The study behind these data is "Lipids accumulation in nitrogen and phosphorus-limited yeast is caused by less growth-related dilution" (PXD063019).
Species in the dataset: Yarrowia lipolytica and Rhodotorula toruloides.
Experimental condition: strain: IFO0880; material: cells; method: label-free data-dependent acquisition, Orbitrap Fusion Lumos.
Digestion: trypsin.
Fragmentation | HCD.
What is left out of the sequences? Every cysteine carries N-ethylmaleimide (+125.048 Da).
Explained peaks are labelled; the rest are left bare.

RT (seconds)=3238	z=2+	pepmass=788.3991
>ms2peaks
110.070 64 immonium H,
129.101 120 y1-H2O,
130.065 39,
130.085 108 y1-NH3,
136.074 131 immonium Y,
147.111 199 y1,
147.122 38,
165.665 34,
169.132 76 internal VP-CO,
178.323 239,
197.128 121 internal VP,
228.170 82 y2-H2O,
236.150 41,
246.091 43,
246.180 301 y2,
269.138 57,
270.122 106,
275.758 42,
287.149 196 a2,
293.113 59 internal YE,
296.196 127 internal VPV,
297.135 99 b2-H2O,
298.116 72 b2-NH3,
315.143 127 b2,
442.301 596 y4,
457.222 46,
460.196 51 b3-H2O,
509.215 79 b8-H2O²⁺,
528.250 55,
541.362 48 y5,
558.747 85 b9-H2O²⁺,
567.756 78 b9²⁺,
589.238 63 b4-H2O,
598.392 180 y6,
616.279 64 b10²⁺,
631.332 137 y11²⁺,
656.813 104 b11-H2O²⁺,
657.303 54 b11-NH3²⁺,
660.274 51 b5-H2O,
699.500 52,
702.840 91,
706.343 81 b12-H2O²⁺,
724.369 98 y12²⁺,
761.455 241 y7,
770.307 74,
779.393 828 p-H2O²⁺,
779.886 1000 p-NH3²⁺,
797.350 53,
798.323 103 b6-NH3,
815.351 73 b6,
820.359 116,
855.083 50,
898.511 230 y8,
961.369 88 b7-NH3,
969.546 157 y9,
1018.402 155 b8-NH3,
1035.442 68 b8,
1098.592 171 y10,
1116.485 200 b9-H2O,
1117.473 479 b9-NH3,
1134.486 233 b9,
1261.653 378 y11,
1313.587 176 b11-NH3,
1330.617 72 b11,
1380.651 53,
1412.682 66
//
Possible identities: {"QWYEAHYGVPVVK": "firm, 99%"}
PTMs: none; Formula: C76H106N18O19; Monoisotopic mass: 1574.7882 Da; Share of listed intensity explained: 87%; Stretches of unproven order: none